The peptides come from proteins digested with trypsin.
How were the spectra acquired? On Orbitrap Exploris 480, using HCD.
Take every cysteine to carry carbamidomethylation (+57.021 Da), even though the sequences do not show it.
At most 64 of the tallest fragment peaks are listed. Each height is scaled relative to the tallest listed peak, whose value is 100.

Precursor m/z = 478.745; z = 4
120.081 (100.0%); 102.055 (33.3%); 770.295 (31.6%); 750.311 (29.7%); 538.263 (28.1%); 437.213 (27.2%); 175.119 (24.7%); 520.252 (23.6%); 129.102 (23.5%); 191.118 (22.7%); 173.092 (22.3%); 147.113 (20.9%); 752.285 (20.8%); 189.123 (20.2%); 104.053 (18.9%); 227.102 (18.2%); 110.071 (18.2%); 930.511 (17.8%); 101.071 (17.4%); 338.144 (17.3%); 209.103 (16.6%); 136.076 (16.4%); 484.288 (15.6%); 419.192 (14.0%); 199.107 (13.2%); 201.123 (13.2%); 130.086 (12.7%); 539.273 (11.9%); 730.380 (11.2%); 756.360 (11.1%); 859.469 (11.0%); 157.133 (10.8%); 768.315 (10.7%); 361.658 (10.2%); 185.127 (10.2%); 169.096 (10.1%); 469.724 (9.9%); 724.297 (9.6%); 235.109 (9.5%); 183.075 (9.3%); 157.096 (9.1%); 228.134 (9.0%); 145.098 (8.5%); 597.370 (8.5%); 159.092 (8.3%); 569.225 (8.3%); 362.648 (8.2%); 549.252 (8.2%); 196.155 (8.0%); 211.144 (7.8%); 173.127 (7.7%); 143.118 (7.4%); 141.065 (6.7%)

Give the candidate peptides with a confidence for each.
* AHEVTPEAFADFIHSLK (99%)

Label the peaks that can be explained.
102.055 imm(E); 110.071 imm(H); 120.081 imm(F); 129.102 y1-H2O; 130.086 y1-NH3; 147.113 y1; 209.103 b2; 338.144 b3; 419.192 int(EAFA); 437.213 b4; 484.288 y4; 520.252 b5-H2O; 538.263 b5; 597.370 y5; 859.469 y7; 930.511 y8